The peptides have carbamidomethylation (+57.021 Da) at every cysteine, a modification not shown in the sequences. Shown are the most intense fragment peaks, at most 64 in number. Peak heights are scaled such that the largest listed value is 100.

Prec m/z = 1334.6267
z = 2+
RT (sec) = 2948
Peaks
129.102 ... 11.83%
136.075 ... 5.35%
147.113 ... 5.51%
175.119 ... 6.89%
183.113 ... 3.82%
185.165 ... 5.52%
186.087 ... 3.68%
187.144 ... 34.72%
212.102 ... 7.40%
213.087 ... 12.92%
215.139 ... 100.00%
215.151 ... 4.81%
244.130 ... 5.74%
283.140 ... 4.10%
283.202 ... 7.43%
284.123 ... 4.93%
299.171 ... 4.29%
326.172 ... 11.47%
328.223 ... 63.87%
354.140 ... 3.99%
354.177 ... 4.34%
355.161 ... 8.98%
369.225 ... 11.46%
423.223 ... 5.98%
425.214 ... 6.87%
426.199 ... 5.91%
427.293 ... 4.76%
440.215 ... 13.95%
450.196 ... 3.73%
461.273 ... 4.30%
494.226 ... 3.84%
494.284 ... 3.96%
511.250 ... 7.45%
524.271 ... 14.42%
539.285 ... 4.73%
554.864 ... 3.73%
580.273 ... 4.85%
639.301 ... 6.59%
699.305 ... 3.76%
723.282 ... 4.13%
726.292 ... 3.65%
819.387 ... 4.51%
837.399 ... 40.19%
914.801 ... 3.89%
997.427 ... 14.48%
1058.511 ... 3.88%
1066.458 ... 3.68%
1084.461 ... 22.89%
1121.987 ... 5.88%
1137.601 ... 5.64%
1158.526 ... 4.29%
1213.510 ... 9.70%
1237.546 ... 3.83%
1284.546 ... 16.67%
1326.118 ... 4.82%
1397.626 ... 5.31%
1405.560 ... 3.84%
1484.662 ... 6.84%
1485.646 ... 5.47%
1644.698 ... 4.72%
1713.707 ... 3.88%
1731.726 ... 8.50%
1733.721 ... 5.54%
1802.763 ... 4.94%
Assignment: TILVPDLNASCSLAESCPTDTFEK (confident, 99%)
Calculated monoisotopic mass: 2667.2408 Da
Matched intensity: 72%
Backbone bonds with an ion: 17 of 23
Taxon: Prevotella intermedia
Measured neutral mass: 2667.239 Da
Order not fixed by the main ion series: T1-I2, P5-N8, P18-T19, F22-E23
Ion assignments:
- 147.113: y1
- 423.223: y3
- 524.271: y4
- 639.301: y5
- 837.399: y7
- 997.427: y8
- 1084.461: y9
- 1213.510: y10
- 1284.546: y11
- 1397.626: y12
- 699.305: y12++
- 1484.662: y13
- 1644.698: y14
- 1731.726: y15
- 1802.763: y16
- 215.139: b2
- 328.223: b3
- 427.293: b4
- 129.102: y1-H2O
- 819.387: y7-H2O
- 1066.458: y9-H2O
- 1713.707: y15-H2O
- 187.144: a2
- 1326.118: prec-NH3++
- 186.087: int. NA
- 213.087: int. PD
- 299.171: int. LNA
- 326.172: int. PDL
- 440.215: int. PDLN
- 511.250: int. PDLNA

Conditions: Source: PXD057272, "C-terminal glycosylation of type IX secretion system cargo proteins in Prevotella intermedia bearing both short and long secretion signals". The sample was sourced from Prevotella intermedia ATCC 25611 = DSM 20706. Sample details: strain: ATCC 25611; medium: brain-heart infusion and tryptic soy broth with hemin, vitamin K and cysteine; time: 24 h growth. The peptides come from proteins digested with trypsin. What were the spectra measured on? Orbitrap Fusion Lumos.